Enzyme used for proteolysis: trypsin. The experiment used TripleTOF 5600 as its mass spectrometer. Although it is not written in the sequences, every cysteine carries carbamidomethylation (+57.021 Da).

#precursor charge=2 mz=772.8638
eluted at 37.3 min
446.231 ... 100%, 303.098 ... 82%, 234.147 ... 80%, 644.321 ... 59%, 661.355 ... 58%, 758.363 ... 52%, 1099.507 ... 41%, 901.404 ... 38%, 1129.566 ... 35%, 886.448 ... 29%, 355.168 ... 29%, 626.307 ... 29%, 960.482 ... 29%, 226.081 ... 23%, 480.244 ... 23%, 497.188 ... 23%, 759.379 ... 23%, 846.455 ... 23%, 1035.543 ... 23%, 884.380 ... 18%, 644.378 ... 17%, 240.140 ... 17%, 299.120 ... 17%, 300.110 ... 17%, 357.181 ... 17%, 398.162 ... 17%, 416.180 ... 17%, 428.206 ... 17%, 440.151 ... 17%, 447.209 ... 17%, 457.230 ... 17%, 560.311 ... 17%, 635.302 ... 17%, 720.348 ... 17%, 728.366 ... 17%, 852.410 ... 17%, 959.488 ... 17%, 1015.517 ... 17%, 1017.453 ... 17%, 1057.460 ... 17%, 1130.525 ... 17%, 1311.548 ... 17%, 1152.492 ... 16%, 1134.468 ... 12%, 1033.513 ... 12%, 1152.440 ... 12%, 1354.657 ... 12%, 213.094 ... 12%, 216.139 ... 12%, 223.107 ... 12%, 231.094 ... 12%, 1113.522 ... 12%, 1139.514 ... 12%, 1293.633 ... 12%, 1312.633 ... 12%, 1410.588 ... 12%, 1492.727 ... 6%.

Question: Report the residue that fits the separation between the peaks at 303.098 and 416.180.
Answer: They sit 113.082 apart, and that matches leucine or isoleucine (L/I) (residue mass 113.084).

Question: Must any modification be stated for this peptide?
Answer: Yes, it carries acetylation on the N-terminus.

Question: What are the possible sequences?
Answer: (+42.01)-MELNEKNPTPDSK
Match probability: 99%

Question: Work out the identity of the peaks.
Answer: {"y2+": 234.15, "b2+": 303.10, "b3+": 416.18, "y4-H2O+": 428.21, "y4+": 446.23, "y6-H2O+": 626.31, "y6+": 644.32, "y7+": 758.36, "b7-NH3+": 884.38, "y8+": 886.45, "b7+": 901.40, "y9+": 1015.52, "b9+": 1099.51, "y10+": 1129.57, "y12-NH3+": 1354.66}